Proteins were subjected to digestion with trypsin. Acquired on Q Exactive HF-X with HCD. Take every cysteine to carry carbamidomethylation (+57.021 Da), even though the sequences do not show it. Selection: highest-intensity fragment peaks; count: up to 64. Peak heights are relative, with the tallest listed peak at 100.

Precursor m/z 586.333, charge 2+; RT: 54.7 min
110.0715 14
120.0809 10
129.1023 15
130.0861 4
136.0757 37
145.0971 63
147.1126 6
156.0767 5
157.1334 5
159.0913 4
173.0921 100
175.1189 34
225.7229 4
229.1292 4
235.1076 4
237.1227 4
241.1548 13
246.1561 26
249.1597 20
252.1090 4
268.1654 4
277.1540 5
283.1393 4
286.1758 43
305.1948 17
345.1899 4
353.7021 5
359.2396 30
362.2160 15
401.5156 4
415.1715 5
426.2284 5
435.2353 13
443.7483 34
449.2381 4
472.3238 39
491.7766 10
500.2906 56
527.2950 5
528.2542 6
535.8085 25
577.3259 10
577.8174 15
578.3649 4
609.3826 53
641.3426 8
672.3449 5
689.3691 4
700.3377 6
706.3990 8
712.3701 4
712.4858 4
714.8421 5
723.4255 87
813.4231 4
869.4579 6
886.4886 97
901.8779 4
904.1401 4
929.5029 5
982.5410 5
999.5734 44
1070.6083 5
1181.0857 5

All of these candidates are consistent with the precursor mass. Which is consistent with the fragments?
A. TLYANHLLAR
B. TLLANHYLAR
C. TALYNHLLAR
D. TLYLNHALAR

The answer is C. Counting the matched b and y ions gives 13 for A, 6 for B, 19 for C and 6 for D.

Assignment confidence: near certain, 99%
What each peak is: 110.07: imm. H; 136.08: imm. Y; 145.10: a2; 173.09: b2; 175.12: y1; 229.13: y2-NH3; 246.16: y2; 249.16: int LY-CO; 252.11: int NH; 268.17: b3-H2O; 277.15: int LY; 286.18: b3; 305.19: y5^2; 353.70: y6-NH3^2; 359.24: y3; 362.22: y6^2; 415.17: int YNH; 435.24: y7-NH3^2; 443.75: y7^2; 449.24: b4; 472.32: y4; 491.78: y8-NH3^2; 500.29: y8^2; 527.30: y9-NH3^2; 528.25: int LYNH; 535.81: y9^2; 577.33: p-H2O^2; 577.82: p-NH3^2; 609.38: y5; 672.34: a6; 700.34: b6; 706.40: y6-NH3; 723.43: y6; 813.42: b7; 869.46: y7-NH3; 886.49: y7; 982.54: y8-NH3; 999.57: y8; 1070.61: y9